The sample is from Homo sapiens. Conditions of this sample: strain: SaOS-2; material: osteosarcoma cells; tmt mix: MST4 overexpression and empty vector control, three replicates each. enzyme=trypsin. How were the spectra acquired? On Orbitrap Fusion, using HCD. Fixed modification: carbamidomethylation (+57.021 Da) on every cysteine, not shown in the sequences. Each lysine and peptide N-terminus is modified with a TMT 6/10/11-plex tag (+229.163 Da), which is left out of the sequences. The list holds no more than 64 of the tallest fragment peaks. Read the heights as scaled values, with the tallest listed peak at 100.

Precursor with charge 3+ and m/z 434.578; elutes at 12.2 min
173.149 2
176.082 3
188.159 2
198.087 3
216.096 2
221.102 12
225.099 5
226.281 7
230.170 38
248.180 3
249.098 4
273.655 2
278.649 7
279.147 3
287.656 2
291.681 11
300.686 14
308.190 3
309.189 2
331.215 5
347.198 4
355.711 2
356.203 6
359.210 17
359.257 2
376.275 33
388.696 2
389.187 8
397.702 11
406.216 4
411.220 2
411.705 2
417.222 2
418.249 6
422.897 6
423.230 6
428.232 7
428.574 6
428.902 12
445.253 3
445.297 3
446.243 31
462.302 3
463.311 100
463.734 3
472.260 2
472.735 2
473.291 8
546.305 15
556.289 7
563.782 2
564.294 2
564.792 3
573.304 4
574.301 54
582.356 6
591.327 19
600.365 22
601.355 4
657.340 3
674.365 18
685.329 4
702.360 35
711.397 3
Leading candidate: ESQQHSK (99%)
Mods: only the fixed ones
Calculated mass: 1300.7141 Da
Bond coverage: 6 of 6
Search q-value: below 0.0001
From protein: Replication factor C subunit 1 (RFC1, P35251)
Residues: 295-301
Organism: Homo sapiens
Stretches of unproven order: none
What each peak is:
173.149 2 ?
176.082 3 ?
188.159 2 ?
198.087 3 int(SQ-H2O)
216.096 2 int(SQ)
221.102 12 ?
225.099 5 int(HS)
226.281 7 ?
230.170 38 whole tag
248.180 3 ?
249.098 4 ?
273.655 2 ?
278.649 7 ?
279.147 3 ?
287.656 2 ?
291.681 11 y(3)-H2O 2+
300.686 14 y(3) 2+
308.190 3 ?
309.189 2 ?
331.215 5 a(1)
347.198 4 ?
355.711 2 y(4)-H2O 2+
356.203 6 y(4)-NH3 2+
359.210 17 b(1)
359.257 2 ?
376.275 33 y(1)
388.696 2 ?
389.187 8 ?
397.702 11 ?
406.216 4 ?
411.220 2 ?
411.705 2 ?
417.222 2 ?
418.249 6 a(2)
422.897 6 ?
423.230 6 ?
428.232 7 b(2)-H2O
428.574 6 precursor-H2O 3+
428.902 12 precursor-NH3 3+
445.253 3 ?
445.297 3 y(2)-H2O
446.243 31 b(2)
462.302 3 ?
463.311 100 y(2)
463.734 3 ?
472.260 2 y(6) 2+
472.735 2 ?
473.291 8 ?
546.305 15 a(3)
556.289 7 b(3)-H2O
563.782 2 ?
564.294 2 ?
564.792 3 ?
573.304 4 ?
574.301 54 b(3)
582.356 6 y(3)-H2O
591.327 19 ?
600.365 22 y(3)
601.355 4 ?
657.340 3 ?
674.365 18 a(4)
685.329 4 b(4)-NH3
702.360 35 b(4)
711.397 3 y(4)-NH3